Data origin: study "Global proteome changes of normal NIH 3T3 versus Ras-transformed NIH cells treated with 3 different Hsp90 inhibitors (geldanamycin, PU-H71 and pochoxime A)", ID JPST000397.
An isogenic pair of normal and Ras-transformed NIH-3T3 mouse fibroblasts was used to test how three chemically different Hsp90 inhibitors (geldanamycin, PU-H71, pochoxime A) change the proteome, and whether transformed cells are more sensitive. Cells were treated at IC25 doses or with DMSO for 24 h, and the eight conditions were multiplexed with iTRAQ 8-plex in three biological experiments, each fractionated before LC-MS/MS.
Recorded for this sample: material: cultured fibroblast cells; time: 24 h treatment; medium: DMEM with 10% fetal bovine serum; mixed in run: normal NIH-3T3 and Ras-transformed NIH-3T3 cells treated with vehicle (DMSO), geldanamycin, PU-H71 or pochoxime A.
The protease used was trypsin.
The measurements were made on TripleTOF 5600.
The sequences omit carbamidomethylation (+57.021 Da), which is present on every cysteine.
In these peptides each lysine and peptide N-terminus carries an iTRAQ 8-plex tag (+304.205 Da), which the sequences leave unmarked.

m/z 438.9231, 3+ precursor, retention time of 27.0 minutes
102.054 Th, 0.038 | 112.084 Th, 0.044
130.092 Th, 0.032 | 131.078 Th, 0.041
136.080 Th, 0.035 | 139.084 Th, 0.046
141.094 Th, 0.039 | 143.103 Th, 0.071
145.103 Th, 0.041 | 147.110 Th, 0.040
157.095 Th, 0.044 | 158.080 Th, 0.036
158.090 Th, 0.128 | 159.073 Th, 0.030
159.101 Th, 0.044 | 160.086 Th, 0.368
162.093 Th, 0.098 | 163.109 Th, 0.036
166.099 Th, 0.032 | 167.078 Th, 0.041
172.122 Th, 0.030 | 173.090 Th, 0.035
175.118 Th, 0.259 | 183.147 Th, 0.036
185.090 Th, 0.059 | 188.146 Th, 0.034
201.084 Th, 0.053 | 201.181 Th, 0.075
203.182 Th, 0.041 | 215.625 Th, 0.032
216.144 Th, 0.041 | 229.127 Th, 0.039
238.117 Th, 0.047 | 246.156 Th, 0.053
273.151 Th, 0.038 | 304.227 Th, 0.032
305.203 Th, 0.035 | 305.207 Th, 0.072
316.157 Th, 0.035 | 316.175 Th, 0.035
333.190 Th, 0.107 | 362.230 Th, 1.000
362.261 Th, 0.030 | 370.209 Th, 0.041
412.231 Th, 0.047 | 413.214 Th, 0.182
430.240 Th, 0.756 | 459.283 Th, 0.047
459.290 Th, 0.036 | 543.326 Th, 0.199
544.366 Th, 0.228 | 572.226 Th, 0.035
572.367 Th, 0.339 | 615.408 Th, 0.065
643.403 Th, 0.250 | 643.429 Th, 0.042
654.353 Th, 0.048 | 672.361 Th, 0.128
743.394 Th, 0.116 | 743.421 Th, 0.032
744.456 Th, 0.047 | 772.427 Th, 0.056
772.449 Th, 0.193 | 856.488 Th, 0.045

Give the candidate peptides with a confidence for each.
GPLAELPSAR
Confidence: almost certain, 99%

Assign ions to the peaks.
ion	m/z
b1	362.230
y4	430.240
b3	572.367
y1	175.118
b4	643.403
a3	544.366
y5	543.326
b5	772.449
y4-NH3	413.214
y1-NH3	158.090
y6	672.361
y7	743.394
y3	333.190
a4	615.408
int(PS)	185.090
y2	246.156
y6-H2O	654.353
a5	744.456
y4-H2O	412.231
y8	856.488
int(PS-CO)	157.095
y2-NH3	229.127
immonium E	102.054
b2	459.290
y3-NH3	316.157
y4++	215.625